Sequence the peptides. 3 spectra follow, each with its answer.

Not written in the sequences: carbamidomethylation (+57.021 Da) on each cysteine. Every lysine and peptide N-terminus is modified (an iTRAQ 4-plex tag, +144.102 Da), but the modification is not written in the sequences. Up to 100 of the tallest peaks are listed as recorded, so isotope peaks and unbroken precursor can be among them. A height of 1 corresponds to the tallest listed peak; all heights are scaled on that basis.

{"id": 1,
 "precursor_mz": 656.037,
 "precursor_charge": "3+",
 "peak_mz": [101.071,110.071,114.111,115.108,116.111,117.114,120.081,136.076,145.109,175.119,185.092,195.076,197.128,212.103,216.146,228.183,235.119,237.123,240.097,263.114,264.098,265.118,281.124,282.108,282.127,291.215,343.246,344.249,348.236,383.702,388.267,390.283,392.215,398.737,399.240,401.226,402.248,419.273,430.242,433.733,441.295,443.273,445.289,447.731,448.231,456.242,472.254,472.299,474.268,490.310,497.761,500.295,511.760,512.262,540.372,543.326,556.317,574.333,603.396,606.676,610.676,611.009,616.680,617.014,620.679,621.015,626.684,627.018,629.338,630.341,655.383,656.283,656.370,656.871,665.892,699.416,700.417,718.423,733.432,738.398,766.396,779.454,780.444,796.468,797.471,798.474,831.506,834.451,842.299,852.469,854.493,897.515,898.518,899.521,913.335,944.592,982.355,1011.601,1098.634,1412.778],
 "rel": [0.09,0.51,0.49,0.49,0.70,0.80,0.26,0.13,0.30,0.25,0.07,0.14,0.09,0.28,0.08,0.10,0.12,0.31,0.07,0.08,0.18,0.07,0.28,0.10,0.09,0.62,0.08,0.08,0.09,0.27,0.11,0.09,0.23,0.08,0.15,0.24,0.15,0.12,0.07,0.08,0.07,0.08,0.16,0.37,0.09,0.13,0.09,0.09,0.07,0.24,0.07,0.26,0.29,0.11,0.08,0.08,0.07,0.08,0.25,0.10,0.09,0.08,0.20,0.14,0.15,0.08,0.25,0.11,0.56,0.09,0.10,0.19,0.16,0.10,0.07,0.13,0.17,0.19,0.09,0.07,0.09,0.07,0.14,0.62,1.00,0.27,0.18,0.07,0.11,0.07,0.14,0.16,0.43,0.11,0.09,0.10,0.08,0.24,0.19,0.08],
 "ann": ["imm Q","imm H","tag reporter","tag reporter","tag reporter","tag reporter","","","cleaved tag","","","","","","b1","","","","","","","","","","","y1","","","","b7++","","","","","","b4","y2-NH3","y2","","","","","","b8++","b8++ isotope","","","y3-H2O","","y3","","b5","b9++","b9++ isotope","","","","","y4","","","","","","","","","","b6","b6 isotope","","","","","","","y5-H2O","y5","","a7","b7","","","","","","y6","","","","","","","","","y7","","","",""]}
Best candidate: AAGGVEHQQLLDLAQK, firm

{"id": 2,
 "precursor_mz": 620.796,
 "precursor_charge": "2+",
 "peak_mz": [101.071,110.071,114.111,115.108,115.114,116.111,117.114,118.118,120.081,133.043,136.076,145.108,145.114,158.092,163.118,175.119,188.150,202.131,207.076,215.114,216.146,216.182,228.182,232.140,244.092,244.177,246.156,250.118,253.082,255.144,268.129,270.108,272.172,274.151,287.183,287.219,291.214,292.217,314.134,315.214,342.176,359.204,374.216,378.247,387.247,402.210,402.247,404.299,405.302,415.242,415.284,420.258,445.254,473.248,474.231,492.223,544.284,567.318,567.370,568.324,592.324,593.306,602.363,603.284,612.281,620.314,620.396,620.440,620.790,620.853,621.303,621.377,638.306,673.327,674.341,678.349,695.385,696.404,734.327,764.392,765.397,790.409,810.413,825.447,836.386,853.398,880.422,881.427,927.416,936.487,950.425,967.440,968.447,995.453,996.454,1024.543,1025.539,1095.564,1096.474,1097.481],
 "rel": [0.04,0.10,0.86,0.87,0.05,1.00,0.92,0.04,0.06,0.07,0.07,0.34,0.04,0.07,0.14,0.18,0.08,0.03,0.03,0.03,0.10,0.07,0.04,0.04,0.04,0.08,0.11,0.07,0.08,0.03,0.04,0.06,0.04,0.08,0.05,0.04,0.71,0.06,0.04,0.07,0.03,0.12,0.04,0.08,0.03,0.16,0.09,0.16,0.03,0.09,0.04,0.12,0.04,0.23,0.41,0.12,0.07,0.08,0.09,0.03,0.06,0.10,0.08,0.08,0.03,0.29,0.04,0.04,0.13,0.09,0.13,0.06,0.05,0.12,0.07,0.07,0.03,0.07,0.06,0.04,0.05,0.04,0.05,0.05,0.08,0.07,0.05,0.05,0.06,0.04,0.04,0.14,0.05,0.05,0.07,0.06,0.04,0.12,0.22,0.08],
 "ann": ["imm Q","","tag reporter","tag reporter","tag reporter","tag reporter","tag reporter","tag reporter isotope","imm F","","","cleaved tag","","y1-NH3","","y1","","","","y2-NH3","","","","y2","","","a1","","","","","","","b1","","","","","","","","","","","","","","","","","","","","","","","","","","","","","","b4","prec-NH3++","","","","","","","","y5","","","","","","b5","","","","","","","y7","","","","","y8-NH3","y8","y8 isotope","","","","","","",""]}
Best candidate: ENSQMFQGR, firm

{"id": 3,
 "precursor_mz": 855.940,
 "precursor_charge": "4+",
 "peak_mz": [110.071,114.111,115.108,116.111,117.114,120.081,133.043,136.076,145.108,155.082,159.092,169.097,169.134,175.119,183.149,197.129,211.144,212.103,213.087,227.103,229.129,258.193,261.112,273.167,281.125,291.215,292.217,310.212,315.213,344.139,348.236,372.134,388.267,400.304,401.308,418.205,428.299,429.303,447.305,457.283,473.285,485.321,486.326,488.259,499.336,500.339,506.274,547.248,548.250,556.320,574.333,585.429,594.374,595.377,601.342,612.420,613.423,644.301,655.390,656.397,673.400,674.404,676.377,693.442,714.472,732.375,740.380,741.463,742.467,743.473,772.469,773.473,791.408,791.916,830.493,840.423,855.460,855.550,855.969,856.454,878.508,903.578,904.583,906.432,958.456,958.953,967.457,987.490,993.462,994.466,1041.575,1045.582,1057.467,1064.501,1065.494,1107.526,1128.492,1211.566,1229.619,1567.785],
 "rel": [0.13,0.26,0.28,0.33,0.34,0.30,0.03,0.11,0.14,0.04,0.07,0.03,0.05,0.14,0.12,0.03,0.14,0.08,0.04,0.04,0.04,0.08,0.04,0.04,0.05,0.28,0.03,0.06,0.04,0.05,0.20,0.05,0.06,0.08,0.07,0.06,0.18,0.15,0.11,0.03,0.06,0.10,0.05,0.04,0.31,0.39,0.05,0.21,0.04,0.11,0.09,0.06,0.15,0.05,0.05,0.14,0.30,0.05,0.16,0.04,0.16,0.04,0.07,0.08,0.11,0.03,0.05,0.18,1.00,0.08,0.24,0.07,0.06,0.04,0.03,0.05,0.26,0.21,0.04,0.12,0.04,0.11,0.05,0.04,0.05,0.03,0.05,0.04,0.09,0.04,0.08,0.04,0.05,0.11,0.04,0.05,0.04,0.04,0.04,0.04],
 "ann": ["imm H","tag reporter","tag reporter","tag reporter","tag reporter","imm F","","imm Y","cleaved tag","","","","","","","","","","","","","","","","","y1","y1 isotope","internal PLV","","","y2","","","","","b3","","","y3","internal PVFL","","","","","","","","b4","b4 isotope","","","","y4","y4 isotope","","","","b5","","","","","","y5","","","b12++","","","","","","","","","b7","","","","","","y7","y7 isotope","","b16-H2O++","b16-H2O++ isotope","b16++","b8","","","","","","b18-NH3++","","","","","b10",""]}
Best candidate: GSEEPPVFLEIHYM[Oxidation]GSPNATEAPLVFVGK via the M+1 peak, good or GSEEPPVFLEIHYM[Oxidation]GSPN[Deamidated]ATEAPLVFVGK, speculative
The 1 Da shift has two readings: isotope or deamidation.

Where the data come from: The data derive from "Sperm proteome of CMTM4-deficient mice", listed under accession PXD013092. Sample species: Mus musculus. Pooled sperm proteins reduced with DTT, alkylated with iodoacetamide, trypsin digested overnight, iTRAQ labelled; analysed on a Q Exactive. The sample was digested using trypsin. The instrument was Q Exactive.